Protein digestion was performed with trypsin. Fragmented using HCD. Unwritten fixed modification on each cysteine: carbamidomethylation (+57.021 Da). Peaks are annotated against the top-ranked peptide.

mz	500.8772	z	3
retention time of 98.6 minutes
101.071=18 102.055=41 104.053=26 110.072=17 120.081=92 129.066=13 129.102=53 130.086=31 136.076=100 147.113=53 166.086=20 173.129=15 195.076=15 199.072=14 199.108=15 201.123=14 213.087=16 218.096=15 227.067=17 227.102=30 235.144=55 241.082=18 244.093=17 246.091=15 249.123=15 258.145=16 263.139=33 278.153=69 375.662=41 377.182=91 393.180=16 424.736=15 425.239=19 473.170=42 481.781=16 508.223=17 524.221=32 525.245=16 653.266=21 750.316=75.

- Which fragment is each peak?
  147.113 -> y1, 278.153 -> y2, 393.180 -> y3, 524.221 -> y4, 653.266 -> y5, 750.316 -> y6, 375.662 -> y6++, 263.139 -> b2, 377.182 -> b3, 508.223 -> b4, 129.102 -> y1-H2O, 130.086 -> y1-NH3, 235.144 -> a2, 199.108 -> int. PE-CO, 213.087 -> int. DP, 218.096 -> int. NM-CO, 227.102 -> int. PE, 244.093 -> int. QD, 246.091 -> int. NM, 473.170 -> int. DPEM, 101.071 -> Imm-Q, 102.055 -> Imm-E, 104.053 -> Imm-M, 136.076 -> Imm-Y

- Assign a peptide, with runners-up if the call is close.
  #1 YVNMQDPEMDMK | 99%

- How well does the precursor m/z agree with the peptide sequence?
  Theoretical m/z 500.8771; mass error +0.2 ppm.

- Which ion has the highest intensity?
  Identity of m/z 136.076: Imm-Y - the immonium ion of tyrosine.

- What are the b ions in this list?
  b2, b3 and b4.